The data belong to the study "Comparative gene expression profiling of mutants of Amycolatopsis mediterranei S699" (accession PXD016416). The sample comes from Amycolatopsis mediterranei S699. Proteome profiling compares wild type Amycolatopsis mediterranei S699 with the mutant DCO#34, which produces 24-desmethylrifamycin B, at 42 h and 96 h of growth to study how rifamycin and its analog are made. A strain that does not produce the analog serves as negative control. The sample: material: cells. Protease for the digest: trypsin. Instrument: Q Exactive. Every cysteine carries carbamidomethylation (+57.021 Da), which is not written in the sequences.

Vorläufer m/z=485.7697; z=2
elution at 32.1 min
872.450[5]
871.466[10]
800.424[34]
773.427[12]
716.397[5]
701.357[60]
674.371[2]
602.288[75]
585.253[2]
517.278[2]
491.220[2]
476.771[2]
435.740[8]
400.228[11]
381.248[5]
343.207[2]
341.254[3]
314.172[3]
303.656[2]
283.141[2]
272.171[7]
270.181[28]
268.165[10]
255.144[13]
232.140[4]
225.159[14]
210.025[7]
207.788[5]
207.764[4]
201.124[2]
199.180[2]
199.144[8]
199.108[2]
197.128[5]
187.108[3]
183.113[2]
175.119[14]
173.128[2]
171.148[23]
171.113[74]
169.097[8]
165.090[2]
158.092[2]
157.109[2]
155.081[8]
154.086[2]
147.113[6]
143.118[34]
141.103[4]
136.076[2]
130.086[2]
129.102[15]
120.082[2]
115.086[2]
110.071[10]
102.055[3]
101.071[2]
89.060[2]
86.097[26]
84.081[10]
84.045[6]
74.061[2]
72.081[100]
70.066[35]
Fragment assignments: 175.119 [y(1) +R], 272.171 [y(2) +P], 343.207 [y(3) +A], 400.228 [y(4) +G], 602.288 [y(6) +DS], 701.357 [y(7) +V], 800.424 [y(8) +V], 871.466 [y(9) +A], 171.113 [b(2) +VA], 270.181 [b(3) +V], 157.109 [y(1)-H2O], 158.092 [y(1)-NH3], 255.144 [y(2)-NH3], 143.118 [a(2)], 141.103 [internal-AP-CO], 169.097 [internal-AP], 171.148 [internal-VV-CO], 199.144 [internal-VV], 314.172 [internal-VVD], 70.066 [imm. P], 72.081 [imm. V]
Likeliest peptide: VAVVDSGAPR
Est. probability: 99%
Lower-ranked matches: none
Modifications: none
Molecular formula: C41H71N13O14
Calculated mass: 969.5243 Da
Bond coverage: 8 of 9
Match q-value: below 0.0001
From protein: Thioredoxin reductase (RAM_21455, A0A9R0NY33)
Precursor neutral mass: 969.525 Da
Residues the ladder does not order: D5-S6